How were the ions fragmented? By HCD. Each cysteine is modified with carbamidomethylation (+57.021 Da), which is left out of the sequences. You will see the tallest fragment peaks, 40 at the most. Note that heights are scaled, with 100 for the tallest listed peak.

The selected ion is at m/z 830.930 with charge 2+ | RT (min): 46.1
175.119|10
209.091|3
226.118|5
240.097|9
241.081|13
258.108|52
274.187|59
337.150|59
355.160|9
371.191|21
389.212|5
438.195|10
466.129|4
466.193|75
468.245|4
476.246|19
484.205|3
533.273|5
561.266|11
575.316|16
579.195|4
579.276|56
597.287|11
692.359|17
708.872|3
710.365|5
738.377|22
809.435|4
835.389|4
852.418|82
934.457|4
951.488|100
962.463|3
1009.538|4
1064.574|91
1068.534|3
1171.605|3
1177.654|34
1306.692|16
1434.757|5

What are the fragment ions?
175.119 = y1 +R | 274.187 = y2 +V | 389.212 = y3 +D | 476.246 = y4 +S | 575.316 = y5 +V | 738.377 = y6 +Y | 852.418 = y7 +N | 951.488 = y8 +V | 1064.574 = y9 +L | 1177.654 = y10 +L | 1306.692 = y11 +E | 1434.757 = y12 +Q | 355.160 = b3 +EPQ | 484.205 = b4 +E | 597.287 = b5 +L | 710.365 = b6 +L | 809.435 = b7 +V | 835.389 = y7-NH3 | 934.457 = y8-NH3 | 708.872 = y12-H2O++ | 209.091 = b2-H2O | 337.150 = b3-H2O | 466.193 = b4-H2O | 579.276 = b5-H2O | 692.359 = b6-H2O | 1068.534 = b9-H2O | 226.118 = int PQ | 240.097 = int QE-H2O | 258.108 = int QE | 371.191 = int QEL | 468.245 = int PQEL

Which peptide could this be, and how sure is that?
EPQELLVNYVSDVR
Estimated probability: 99%

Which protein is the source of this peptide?
Cell surface glycoprotein MUC18 (MCAM, P43121), residues 334 to 347.

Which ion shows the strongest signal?
m/z 951.488, ion y8, the last 8 residues (VNYVSDVR), charge 1+.

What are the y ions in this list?
y1, y2, y3, y4, y5, y6, y7, y8, y9, y10, y11 and y12.